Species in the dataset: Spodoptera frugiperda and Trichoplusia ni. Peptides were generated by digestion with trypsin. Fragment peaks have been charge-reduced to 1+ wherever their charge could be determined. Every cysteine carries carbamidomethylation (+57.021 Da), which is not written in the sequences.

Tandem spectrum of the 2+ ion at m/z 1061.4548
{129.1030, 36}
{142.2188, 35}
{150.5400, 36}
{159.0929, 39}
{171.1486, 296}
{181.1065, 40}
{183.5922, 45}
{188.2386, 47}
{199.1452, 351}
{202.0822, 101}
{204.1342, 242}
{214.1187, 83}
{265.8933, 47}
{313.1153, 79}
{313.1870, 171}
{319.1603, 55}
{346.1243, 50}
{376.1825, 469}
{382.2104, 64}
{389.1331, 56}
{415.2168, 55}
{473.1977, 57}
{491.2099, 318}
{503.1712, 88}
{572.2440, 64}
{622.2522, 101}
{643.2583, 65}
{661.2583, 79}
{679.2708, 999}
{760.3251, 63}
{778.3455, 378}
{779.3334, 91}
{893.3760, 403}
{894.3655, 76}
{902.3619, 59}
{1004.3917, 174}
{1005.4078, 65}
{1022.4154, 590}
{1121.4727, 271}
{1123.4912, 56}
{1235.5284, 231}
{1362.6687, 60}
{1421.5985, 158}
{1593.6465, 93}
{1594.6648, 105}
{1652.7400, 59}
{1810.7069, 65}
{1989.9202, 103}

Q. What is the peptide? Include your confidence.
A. VVNSEGDWNVEDVGMDGN[+0.9840]GK
ID confidence: 99%

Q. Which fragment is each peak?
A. 129.1030 (y1-H2O), 159.0929 (W immonium), 171.1486 (a2), 199.1452 (b2), 202.0822 (internal NS), 204.1342 (y2), 214.1187 (internal VN), 313.1870 (b3), 319.1603 (y3), 376.1825 (y4), 382.2104 (b4-H2O), 389.1331 (internal SEGD), 473.1977 (y5-H2O), 491.2099 (y5), 622.2522 (y6), 661.2583 (y7-H2O), 679.2708 (y7), 760.3251 (y8-H2O), 778.3455 (y8), 893.3760 (y9), 1004.3917 (y10-H2O), 1022.4154 (y10), 1121.4727 (y11), 1235.5284 (y12), 1421.5985 (y13), 1593.6465 (y15)

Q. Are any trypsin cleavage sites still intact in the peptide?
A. Zero missed sites.

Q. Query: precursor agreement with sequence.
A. Referenced to the computed m/z of 1061.4551, the error is -0.3 ppm.